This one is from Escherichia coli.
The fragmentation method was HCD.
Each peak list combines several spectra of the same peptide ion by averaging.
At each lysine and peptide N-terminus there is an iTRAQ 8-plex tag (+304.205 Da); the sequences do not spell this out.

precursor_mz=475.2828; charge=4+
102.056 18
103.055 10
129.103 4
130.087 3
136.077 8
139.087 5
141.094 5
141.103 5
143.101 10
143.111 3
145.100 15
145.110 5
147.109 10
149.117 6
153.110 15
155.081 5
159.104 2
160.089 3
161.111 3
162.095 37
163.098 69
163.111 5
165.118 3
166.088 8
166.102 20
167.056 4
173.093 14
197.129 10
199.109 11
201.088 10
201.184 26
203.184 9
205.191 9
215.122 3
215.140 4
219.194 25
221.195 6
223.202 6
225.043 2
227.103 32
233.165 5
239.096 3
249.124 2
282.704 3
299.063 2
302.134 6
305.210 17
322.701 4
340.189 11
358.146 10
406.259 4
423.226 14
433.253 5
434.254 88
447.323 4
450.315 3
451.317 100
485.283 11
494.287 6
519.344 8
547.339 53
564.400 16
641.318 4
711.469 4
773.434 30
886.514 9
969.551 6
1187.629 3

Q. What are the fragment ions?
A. 451.32 y1, 434.25 b1, 547.34 b2, 773.43 b4, 102.06 Imm-E, 305.21 intact tag, 564.40 y2, 340.19 internal LPE, 886.51 b5, 519.34 a2, 302.13 internal TAE, 969.55 b6-H2O, 406.26 a1, 641.32 internal PELTAE, 711.47 y3, 282.70 y2 2+

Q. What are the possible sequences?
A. ELPELTAEFIK
How sure: 99%
Alternatives: -

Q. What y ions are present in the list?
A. y1, y2 and y3.